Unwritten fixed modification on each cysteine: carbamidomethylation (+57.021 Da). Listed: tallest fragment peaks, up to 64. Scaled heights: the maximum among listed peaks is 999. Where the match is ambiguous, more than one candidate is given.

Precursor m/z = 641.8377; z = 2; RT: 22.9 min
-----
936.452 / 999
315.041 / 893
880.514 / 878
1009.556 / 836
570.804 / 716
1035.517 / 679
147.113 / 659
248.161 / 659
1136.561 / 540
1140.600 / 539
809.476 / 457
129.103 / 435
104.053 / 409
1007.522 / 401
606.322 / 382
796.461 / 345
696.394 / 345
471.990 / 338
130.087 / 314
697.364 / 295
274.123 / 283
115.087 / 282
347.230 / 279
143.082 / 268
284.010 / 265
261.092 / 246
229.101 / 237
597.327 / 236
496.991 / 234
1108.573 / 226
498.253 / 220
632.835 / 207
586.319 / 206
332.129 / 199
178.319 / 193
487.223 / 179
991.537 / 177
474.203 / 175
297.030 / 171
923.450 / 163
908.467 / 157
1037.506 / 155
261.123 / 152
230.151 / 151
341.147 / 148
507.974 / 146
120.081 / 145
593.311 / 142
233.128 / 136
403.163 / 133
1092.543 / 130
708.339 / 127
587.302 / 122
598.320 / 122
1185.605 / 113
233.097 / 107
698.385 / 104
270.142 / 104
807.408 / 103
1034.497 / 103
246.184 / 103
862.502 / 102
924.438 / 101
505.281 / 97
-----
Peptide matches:
  AAMEALVVEVTK plus a sodium ion in place of a proton (+21.982 Da), site not determined | 90%
Protein: ATP-dependent RNA helicase A (DHX9, Q08211) | Neutral mass: 1281.661 Da
Fragment assignments:
b9	936.452
y8	880.514
y9	1009.556
y10^2+	570.804
b10	1035.517
y1	147.113
y2	248.161
b11	1136.561
y10	1140.600
y7	809.476
y1-H2O	129.103
immonium M	104.053
a10	1007.522
y11^2+	606.322
y6	696.394
y1-NH3	130.087
b3	274.123
a2	115.087
y3	347.230
b2	143.082
int(ME)	261.092
y5	597.327
a11	1108.573
y4	498.253
precursor-H2O^2+	632.835
int(AME)	332.129
y9-H2O	991.537
b5	474.203
y2-H2O	230.151
b4	403.163
int(ME-CO)	233.097
y8-H2O	862.502
y9^2+	505.281

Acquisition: Sample from Homo sapiens. Conditions of this sample: strain: HepG2; material: cell lysate; extract: biotinylated RNA probe streptavidin pull-down; fraction: gel band 03. The enzyme used for digestion was trypsin. Measured on Orbitrap Fusion Lumos.